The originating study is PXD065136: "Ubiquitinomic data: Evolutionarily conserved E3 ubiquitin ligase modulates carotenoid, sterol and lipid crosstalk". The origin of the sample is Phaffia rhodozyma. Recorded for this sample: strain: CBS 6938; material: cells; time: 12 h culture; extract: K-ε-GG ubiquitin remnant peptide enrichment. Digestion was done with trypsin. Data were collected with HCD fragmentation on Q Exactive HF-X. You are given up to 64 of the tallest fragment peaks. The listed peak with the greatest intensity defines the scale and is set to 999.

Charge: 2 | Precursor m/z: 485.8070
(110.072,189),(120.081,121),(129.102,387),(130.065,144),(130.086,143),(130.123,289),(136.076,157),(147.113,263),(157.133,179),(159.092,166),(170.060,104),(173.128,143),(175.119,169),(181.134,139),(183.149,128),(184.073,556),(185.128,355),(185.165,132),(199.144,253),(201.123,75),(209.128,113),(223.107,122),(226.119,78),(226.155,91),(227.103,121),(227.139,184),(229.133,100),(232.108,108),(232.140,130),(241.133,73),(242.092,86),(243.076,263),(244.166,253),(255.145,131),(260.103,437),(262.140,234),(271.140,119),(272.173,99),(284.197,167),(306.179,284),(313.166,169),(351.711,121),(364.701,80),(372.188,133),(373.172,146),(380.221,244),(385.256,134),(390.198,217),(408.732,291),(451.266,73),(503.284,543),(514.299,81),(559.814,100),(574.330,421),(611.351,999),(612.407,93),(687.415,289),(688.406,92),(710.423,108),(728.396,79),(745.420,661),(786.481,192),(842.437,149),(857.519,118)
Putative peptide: IAVIAGIGTR
Confidence: confident, 99%
Modifications: none
Formula: C43H79N13O12
Calculated monoisotopic mass: 969.5971 Da
Intensity explained: 15%
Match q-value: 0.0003
Observed mass: 969.599 Da
Residues the ladder does not order: A5-T9
Fragment annotation:
175.119 → y1
574.330 → y6
687.415 → y7
786.481 → y8
857.519 → y9
185.128 → b2
284.197 → b3
157.133 → a2